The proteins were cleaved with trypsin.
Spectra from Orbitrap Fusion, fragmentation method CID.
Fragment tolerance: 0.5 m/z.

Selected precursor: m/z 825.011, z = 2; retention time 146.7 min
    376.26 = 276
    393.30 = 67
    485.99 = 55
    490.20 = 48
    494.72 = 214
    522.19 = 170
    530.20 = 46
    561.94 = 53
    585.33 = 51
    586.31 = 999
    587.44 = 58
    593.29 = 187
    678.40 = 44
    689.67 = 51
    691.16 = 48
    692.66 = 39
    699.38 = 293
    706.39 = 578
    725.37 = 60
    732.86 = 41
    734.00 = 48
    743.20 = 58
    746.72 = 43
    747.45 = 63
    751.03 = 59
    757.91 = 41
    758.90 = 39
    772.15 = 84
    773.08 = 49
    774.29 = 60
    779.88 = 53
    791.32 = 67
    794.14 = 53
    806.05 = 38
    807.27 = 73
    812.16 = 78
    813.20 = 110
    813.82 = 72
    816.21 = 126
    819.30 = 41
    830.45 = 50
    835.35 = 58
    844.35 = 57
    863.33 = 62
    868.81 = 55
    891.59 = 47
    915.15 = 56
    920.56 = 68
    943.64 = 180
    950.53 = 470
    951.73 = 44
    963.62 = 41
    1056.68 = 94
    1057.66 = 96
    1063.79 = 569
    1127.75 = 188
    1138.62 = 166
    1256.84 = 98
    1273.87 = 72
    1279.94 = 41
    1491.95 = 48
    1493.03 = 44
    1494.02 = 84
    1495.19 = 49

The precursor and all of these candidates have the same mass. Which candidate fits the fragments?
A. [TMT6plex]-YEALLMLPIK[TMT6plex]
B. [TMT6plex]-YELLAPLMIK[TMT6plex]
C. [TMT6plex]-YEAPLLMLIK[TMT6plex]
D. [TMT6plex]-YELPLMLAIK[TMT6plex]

A
Matched ions (b and y): 16 for A, 8 for B, 8 for C and 7 for D.

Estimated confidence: very high
Annotated peaks: y1+ = 376.26, b1+ = 393.30, b2+ = 522.19, y3+ = 586.31, y3+ 13C = 587.44, b3+ = 593.29, a4+ = 678.40, y4+ = 699.38, b4+ = 706.39, p-H2O++ = 816.21, y5+ = 830.45, y6+ = 943.64, b6+ = 950.53, y7+ = 1056.68, b7+ = 1063.79, y8+ = 1127.75, y9+ = 1256.84, b9+ = 1273.87